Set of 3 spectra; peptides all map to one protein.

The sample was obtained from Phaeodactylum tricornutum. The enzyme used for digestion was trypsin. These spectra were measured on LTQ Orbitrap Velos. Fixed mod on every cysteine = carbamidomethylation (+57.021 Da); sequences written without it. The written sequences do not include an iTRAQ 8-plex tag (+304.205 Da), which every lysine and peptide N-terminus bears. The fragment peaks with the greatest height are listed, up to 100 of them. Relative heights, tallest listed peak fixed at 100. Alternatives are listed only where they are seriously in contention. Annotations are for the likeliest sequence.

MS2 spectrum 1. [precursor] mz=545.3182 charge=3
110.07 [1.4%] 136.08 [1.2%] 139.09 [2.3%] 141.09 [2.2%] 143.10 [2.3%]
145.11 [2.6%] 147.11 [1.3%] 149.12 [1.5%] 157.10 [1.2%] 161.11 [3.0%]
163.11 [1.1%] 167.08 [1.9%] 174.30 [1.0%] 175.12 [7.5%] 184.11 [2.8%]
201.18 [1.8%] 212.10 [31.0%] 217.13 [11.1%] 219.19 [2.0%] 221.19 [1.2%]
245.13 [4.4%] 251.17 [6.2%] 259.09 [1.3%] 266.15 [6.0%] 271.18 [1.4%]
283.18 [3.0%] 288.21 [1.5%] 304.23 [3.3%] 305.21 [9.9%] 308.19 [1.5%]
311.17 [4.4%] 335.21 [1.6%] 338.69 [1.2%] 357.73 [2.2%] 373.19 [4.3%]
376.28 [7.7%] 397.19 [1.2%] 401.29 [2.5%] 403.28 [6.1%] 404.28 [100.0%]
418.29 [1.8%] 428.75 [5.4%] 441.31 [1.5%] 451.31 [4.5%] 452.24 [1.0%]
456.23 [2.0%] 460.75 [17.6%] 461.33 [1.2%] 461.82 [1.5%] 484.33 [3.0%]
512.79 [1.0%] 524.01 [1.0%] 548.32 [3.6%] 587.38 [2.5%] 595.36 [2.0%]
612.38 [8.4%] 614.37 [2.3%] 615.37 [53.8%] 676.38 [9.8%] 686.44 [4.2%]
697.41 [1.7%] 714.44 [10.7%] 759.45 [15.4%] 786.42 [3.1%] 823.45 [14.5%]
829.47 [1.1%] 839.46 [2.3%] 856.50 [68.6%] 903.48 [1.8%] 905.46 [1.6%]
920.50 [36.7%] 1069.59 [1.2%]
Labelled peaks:
y1: 175.12
internal-PN-28: 184.11
internal-PN: 212.10
internal-PF-28: 217.13
internal-PF: 245.13
y4-17^2: 266.15
y2-17: 271.18
y2: 288.21
tag ion: 305.21
internal-PNV: 311.17
y5^2: 338.69
internal-PFQ: 373.19
a1: 376.28
y3: 401.29
b1: 404.28
y7-64^2: 428.75
y7-17^2: 452.24
y7^2: 460.75
y4-64: 484.33
y4: 548.32
a3: 587.38
y5-64: 612.38
b3: 615.37
y5: 676.38
b4: 714.44
y6-64: 759.45
y6: 823.45
y7-64: 856.50
y7-17: 903.48
y7: 920.50
b7-17: 1069.59
Interpretation: VPNVPFQM[+15.9949]LLR
Estimated confidence: secure

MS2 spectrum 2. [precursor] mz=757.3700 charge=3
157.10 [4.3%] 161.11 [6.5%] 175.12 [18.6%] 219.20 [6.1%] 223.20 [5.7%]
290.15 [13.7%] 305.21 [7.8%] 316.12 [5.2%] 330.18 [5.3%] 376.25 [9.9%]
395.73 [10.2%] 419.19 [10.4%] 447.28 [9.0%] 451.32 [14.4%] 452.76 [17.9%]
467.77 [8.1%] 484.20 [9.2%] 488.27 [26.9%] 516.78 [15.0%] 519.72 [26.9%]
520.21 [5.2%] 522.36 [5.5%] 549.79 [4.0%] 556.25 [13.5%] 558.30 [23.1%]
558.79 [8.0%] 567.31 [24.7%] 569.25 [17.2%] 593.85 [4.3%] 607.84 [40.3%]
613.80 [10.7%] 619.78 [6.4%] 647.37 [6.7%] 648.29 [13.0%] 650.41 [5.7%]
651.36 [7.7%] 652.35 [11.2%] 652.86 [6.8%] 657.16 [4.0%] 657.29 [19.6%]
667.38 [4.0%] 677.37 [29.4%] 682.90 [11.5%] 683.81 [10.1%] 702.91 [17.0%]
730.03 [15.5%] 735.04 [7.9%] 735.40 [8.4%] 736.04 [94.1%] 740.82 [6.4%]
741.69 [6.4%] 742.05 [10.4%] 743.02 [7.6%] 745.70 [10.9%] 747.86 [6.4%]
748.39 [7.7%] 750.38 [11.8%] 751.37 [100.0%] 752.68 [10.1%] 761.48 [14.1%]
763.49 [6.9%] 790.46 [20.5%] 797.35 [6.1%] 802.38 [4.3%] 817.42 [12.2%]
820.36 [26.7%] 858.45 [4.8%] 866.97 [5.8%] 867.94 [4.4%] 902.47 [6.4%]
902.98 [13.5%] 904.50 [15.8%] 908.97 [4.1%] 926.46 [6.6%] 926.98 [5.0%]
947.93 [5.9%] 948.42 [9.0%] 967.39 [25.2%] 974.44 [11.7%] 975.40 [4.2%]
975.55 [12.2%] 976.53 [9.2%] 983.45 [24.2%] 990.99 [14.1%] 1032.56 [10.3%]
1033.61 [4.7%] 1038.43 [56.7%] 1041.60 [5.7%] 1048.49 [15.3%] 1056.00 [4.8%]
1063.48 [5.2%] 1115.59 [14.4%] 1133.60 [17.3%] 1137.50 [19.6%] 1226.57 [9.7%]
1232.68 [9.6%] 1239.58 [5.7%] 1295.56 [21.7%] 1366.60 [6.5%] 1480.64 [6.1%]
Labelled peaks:
y1: 175.12
y2: 290.15
tag ion: 305.21
b1: 376.25
y3: 419.19
b2: 447.28
y7^2: 484.20
y8^2: 519.72
y4: 556.25
y9^2: 569.25
y10^2: 619.78
y11^2: 648.29
y5: 657.29
b4: 677.37
y12^2: 683.81
p-64^3: 736.04
y13^2: 740.82
p-18^3: 751.37
b5: 790.46
y6: 820.36
b6: 904.50
b15^2: 926.46
y17^2: 947.93
y7: 967.39
b7: 975.55
b16^2: 990.99
b8: 1032.56
y8: 1038.43
b17^2: 1048.49
b9-18: 1115.59
b9: 1133.60
y9: 1137.50
b10: 1232.68
y11: 1295.56
y12: 1366.60
y13: 1480.64
Interpretation: AATELNAGTVAM[+15.9949]YTHEDR
Estimated confidence: secure

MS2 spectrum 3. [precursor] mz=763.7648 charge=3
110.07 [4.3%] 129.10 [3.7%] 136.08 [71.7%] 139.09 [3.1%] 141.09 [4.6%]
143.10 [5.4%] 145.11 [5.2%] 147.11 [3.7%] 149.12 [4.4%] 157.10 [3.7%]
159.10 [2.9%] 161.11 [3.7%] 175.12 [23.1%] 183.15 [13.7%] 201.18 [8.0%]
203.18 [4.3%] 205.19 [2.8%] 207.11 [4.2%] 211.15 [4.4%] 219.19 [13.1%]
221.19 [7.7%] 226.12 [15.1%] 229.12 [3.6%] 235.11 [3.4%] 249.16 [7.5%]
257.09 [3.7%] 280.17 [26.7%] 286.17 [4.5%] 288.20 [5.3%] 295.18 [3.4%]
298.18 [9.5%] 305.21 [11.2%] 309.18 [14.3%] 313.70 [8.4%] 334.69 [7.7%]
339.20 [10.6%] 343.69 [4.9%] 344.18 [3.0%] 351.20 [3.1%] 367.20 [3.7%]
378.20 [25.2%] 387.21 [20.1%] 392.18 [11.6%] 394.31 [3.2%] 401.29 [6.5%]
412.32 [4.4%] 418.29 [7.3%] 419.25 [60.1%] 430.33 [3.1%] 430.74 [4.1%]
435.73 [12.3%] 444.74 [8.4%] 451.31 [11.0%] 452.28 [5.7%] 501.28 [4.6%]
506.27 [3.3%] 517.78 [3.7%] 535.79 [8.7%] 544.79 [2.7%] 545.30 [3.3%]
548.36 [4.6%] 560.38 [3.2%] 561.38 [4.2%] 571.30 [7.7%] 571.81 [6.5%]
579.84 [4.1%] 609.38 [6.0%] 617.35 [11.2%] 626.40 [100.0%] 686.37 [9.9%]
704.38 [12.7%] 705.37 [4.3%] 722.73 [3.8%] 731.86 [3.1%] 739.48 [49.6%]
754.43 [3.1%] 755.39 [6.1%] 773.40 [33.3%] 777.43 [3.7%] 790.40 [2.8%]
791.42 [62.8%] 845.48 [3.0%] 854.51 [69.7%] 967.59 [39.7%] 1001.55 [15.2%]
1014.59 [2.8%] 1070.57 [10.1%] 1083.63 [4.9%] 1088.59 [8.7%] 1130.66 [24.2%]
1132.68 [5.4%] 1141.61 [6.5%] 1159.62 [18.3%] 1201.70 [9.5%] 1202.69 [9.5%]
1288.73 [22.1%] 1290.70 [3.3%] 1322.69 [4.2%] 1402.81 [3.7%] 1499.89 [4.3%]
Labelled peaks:
imm(Y): 136.08
y1: 175.12
internal-PI-28: 183.15
internal-AY-28: 207.11
internal-PI: 211.15
internal-PQ: 226.12
internal-LD: 229.12
internal-AY: 235.11
internal-SPI-18: 280.17
y2: 288.20
internal-SPI: 298.18
y5^2: 313.70
internal-IPQ: 339.20
internal-YLD: 392.18
y3: 401.29
b1: 419.25
y5-17: 609.38
b3: 617.35
y5: 626.40
b4-18: 686.37
b4: 704.38
y6: 739.48
b5-18: 773.40
b5: 791.42
y7: 854.51
y8: 967.59
b7: 1001.55
b8-18: 1070.57
b8: 1088.59
y9: 1130.66
b9-18: 1141.61
b9: 1159.62
y10: 1201.70
y11: 1288.73
b10: 1322.69
Interpretation: NPTSSPISAYLDIPQIIR
Estimated confidence: secure

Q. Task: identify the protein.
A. pyruvate carboxylase (PYC2, B7GA98).

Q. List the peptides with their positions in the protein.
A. AATELNAGTVAMYTHEDR (111-128), NPTSSPISAYLDIPQIIR (146-163), VPNVPFQMLLR (721-731).

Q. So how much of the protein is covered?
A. Covered: 47 of 1264 residues = 4%.